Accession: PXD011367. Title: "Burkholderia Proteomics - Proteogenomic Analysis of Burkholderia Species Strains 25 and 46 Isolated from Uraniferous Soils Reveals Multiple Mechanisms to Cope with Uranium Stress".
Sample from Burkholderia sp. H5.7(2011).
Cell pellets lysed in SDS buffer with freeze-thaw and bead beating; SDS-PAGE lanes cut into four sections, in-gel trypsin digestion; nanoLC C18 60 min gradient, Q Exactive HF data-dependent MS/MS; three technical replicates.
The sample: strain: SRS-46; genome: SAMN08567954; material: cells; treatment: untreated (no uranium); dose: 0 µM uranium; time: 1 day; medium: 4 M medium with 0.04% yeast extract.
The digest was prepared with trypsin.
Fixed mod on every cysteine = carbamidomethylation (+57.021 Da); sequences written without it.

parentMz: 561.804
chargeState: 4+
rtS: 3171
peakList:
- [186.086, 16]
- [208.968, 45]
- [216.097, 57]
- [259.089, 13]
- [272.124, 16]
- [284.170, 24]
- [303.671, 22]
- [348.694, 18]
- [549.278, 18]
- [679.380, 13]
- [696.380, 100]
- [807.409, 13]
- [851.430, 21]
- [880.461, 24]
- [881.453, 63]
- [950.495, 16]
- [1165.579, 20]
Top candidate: TNVPHIFAIGDVVGQPMLAHK
ID confidence: highly likely
Competing matches: none
Bond coverage: 7 of 20; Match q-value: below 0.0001; Neutral mass: 2243.187 Da; Residues whose order the peaks leave open: T1-N2, V3-H5, I6-A8, I9-D11, G14-Q15, P16-A19, H20-K21
Labelled peaks: 696.380 is y6, 881.453 is y8, 216.097 is b2, 284.170 is y2, 880.461 is b8, 1165.579 is b11, 549.278 is b5, 348.694 is y6^2, 272.124 is internal GDV, 186.086 is internal GQ, 807.409 is y7-NH3